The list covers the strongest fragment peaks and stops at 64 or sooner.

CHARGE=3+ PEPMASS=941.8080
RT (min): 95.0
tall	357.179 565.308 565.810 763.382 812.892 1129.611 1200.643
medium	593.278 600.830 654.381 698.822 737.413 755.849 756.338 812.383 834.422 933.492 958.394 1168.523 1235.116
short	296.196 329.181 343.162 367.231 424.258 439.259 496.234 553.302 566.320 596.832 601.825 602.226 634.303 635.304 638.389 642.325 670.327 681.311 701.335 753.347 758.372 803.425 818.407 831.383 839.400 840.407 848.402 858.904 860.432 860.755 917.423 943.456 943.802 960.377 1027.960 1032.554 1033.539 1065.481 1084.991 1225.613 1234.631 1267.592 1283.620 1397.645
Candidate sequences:
- NLEPC[Propionamide]DNTPIIDNIAPVVAGISTEEK: fairly confident, 90%
Mods: propionamide on C5
Formula: C121H199N31O44S
Calculated mass: 2822.4008 Da
Precursor error: +0.5 ppm
Matched intensity: 59%
Cleavages seen: 10 of 25
Protein match: Kinesin heavy chain isoform 5C (KIF5C, O60282)
Species: Homo sapiens
Measured neutral mass: 2822.402 Da
Order taken from the database: N1-E3, P4-T8, P9-I10, I11-I14, G20-I21, S22-K26
Ion assignments: 1129.611 is y(11)+, 357.179 is b(3)+, 763.382 is y(7)+, 1200.643 is y(12)+, 565.810 is y(11)++ isotope, 565.308 is y(11)++, 600.830 is y(12)++, 958.394 is b(8)+, 933.492 is y(9)+, 593.278 is y(5)+, 1168.523 is b(10)+, 834.422 is y(8)+, 602.226 is int. PC[Propionamide]DNT, 343.162 is int. IDN, 553.302 is int. PIIDN, 424.258 is int. PVVAG, 329.181 is a(3)+, 1225.613 is y(23)-NH3++, 1032.554 is y(10)+, 296.196 is int. PVV, 367.231 is int. APVV

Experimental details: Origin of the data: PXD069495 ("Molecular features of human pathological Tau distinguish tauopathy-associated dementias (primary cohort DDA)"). Species: Homo sapiens. Experimental condition: material: cerebral cortex; clinical group: chronic traumatic encephalopathy; extract: sarkosyl-insoluble fraction. The digesting enzyme was trypsin. Run on timsTOF Pro.